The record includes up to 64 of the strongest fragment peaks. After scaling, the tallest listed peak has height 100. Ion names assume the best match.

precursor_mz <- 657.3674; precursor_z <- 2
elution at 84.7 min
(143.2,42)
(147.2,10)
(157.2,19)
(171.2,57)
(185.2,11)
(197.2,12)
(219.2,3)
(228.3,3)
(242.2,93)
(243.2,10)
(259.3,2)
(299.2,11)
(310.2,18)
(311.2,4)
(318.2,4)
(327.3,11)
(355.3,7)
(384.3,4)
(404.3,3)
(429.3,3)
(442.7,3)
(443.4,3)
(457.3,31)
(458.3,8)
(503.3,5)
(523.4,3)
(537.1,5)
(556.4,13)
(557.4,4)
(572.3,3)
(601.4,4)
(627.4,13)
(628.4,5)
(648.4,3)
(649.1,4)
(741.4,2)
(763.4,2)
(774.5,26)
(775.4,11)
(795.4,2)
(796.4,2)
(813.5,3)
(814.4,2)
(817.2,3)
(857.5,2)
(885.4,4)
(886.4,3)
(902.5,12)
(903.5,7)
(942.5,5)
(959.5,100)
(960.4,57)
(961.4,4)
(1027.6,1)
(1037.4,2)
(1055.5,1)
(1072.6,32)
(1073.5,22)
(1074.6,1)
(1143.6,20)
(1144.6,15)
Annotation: 143.2 -> a2 | 147.2 -> y1 | 171.2 -> b2 | 242.2 -> b3 | 310.2 -> y2 | 327.3 -> a4 | 355.3 -> b4 | 384.3 -> a5 | 457.3 -> y3 | 458.3 -> y3 iso1 | 523.4 -> b6-NH3 | 556.4 -> y4 | 557.4 -> y4 iso1 | 572.3 -> y10^2+ | 627.4 -> y5 | 628.4 -> y5 iso1 | 648.4 -> parent-H2O^2+ | 741.4 -> b8-NH3 | 774.5 -> y6 | 775.4 -> y6 iso1 | 857.5 -> b9 | 885.4 -> y7-NH3 | 902.5 -> y7 | 903.5 -> y7 iso1 | 942.5 -> y8-NH3 | 959.5 -> y8 | 960.4 -> y8 iso1 | 1072.6 -> y9 | 1073.5 -> y9 iso1 | 1143.6 -> y10 | 1144.6 -> y10 iso1
Assignment: GLALGQFAVFYK
Posterior probability: 0.99
Calculated monoisotopic mass: 1312.7180 Da
Matched intensity: 83%
Source protein: Mitochondrial tRNA-specific 2-thiouridylase 1 (Trmu, Q9DAT5)
Order not fixed by the main ion series: G1-L2

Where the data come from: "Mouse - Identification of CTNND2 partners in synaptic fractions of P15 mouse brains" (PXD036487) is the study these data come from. Taxon: Mus musculus. The sample: strain: Swiss; material: brain synaptic membrane fraction; time: postnatal day 15. Proteins were digested with trypsin. The instrument was Orbitrap Fusion, and the fragmentation method was HCD. Fragments were measured at unit resolution, so match them within 0.5 m/z.